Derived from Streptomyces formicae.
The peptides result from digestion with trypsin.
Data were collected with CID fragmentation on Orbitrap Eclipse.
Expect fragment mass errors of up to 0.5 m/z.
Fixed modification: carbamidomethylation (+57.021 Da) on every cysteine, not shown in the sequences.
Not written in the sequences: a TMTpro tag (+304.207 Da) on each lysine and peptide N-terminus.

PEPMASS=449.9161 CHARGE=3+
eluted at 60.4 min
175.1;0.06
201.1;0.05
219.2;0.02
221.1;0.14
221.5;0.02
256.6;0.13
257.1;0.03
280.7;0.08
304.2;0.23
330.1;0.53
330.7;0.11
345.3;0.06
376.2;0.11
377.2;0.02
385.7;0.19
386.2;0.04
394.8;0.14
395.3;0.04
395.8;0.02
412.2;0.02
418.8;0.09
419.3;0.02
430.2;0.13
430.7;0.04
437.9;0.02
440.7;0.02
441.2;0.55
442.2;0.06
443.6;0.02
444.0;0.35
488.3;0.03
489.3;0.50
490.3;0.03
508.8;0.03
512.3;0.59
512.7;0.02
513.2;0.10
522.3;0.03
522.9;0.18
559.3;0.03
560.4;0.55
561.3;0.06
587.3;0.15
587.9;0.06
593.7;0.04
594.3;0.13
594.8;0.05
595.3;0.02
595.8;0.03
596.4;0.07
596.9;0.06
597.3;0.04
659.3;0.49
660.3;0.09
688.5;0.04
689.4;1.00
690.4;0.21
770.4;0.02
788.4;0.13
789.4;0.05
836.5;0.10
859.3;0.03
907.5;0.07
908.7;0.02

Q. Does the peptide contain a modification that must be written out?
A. The answer is no.

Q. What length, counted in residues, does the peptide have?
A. 9 residues long.

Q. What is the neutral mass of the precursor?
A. Neutral mass: 1346.726 Da; formula: (m/z − 1.00728) × 3.

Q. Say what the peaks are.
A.
175.1	y1
221.1	y3^2
256.6	y4^2
304.2	y2
330.1	y5^2
345.3	b4^2
376.2	b1
377.2	b1+i
385.7	y6-18^2
394.8	y6^2
418.8	b5^2
430.2	y7^2
441.2	y3
442.2	y3+i
444.0	precursor-18^3
489.3	b2
490.3	b2+i
512.3	y4
522.9	b7^2
560.4	b3
561.3	b3+i
587.3	b8^2
659.3	y5
660.3	y5+i
689.4	b4
690.4	b4+i
770.4	y6-18
788.4	y6
789.4	y6+i
836.5	b5
859.3	y7
907.5	b6
908.7	b6+i

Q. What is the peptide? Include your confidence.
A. ALAEFAHER
Assignment confidence: 0.99

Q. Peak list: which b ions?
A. b1, b2, b3, b4, b5, b6, b7 and b8.

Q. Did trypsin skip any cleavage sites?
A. None were missed.